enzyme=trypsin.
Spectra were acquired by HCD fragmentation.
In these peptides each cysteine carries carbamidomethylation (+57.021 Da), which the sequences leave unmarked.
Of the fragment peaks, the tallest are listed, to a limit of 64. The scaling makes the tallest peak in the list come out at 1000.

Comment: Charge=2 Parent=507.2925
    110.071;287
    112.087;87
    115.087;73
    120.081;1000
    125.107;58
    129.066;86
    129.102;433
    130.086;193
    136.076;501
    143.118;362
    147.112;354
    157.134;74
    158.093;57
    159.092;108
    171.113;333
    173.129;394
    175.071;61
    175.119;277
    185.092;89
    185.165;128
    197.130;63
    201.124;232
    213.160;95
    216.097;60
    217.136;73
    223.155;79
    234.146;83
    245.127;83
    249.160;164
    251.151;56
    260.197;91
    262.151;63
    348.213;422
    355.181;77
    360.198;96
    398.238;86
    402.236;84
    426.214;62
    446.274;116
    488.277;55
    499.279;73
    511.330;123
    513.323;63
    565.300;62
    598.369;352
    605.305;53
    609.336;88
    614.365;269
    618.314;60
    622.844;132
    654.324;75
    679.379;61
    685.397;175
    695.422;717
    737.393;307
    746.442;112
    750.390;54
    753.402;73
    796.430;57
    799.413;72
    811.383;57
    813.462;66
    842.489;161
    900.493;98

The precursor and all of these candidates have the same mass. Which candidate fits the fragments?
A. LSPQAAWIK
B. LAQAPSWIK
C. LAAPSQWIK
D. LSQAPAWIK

LSQAPAWIK, labeled D.

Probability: 99%
Ions assigned: y1+ = 147.11 | y2+ = 260.20 | y3+ = 446.27 | y5+ = 614.37 | y6+ = 685.40 | y7+ = 813.46 | y8+ = 900.49 | b2+ = 201.12 | y1-H2O+ = 129.10 | y1-NH3+ = 130.09 | y7-NH3+ = 796.43 | a2+ = 173.13 | int. APAW = 426.21 | immonium W = 159.09